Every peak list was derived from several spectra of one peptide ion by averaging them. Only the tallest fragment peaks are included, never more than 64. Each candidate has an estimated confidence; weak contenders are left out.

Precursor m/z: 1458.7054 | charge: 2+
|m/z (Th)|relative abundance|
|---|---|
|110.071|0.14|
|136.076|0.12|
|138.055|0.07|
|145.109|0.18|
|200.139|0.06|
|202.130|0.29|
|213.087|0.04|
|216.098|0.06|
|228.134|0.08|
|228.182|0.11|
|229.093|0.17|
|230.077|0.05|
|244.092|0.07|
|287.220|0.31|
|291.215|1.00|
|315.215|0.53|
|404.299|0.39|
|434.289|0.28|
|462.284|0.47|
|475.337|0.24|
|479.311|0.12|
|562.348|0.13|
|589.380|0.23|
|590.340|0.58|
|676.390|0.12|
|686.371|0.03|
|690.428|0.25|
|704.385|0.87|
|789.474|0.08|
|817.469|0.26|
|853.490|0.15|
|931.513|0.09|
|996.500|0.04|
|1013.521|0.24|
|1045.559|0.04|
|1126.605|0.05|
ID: [iTRAQ4plex]-GIFQNINNNNEGSDEIC[Carbamidomethyl]YTNALK[iTRAQ4plex]
Confidence: 99%
Competing matches: n/a
Modifications: an iTRAQ 4-plex tag on the N-terminus, carbamidomethylation on C17 and an iTRAQ 4-plex tag on K23; Cleavages seen: 16 of 22; Protein match: Protein SEY1 homolog (SEY1, Q8ILT5)
Peak labels: 136.076 immonium Y, 145.109 whole tag, 200.139 internal NI-CO, 202.130 b1, 216.098 internal TN, 228.134 internal NI, 229.093 internal NN, 244.092 internal NE, 287.220 a2, 291.215 y1, 315.215 b2, 404.299 y2, 434.289 a3, 462.284 b3, 475.337 y3, 562.348 a4, 589.380 y4, 590.340 b4, 676.390 a5, 686.371 b5-H2O, 690.428 y5, 704.385 b5, 789.474 a6, 817.469 b6, 853.490 y6, 931.513 b7, 996.500 y7-NH3, 1013.521 y7, 1045.559 b8, 1126.605 y8

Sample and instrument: In terms of species, the sample is from Plasmodium falciparum. For these spectra the fragmentation method was HCD.